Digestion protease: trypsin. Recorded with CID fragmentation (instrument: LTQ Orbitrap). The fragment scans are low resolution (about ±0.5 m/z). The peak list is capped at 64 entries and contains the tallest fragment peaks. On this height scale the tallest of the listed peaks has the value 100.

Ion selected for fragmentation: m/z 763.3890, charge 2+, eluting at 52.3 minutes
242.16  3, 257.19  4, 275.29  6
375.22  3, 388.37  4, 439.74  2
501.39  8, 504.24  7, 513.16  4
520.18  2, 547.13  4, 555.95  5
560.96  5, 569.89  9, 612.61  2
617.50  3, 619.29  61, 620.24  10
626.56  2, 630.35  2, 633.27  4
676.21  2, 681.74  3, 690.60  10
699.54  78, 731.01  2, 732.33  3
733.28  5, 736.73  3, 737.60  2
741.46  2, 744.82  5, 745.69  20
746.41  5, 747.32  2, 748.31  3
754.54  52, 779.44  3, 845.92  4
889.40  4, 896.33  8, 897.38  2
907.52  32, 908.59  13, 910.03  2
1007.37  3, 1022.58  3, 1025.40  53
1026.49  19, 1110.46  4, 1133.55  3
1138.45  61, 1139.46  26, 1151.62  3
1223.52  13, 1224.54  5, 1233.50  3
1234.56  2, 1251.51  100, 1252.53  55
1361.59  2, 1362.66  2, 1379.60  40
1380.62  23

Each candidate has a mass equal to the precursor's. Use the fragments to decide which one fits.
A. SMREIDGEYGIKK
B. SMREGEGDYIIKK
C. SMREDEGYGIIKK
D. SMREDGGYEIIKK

SMREDGGYEIIKK, choice D. Tally of matched b and y ions: 15 for A, 18 for B, 18 for C and 21 for D.

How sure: confident
Annotated peaks:
| m/z | ion |
|---|---|
| 257.19 | y2-H2O |
| 275.29 | y2 |
| 375.22 | b3 |
| 388.37 | y3 |
| 501.39 | y4 |
| 504.24 | b4 |
| 569.89 | b10(2+) |
| 619.29 | b5 |
| 620.24 | b5 isotope |
| 630.35 | y5 |
| 676.21 | b6 |
| 690.60 | b12(2+) |
| 733.28 | b7 |
| 754.54 | precursor-H2O(2+) |
| 896.33 | b8 |
| 897.38 | b8 isotope |
| 907.52 | y8 |
| 908.59 | y8 isotope |
| 1007.37 | b9-H2O |
| 1022.58 | y9 |
| 1025.40 | b9 |
| 1026.49 | b9 isotope |
| 1110.46 | a10 |
| 1133.55 | y10-H2O |
| 1138.45 | b10 |
| 1139.46 | b10 isotope |
| 1151.62 | y10 |
| 1223.52 | a11 |
| 1233.50 | b11-H2O |
| 1251.51 | b11 |
| 1252.53 | b11 isotope |
| 1361.59 | b12-H2O |
| 1362.66 | b12-NH3 |
| 1379.60 | b12 |
| 1380.62 | b12 isotope |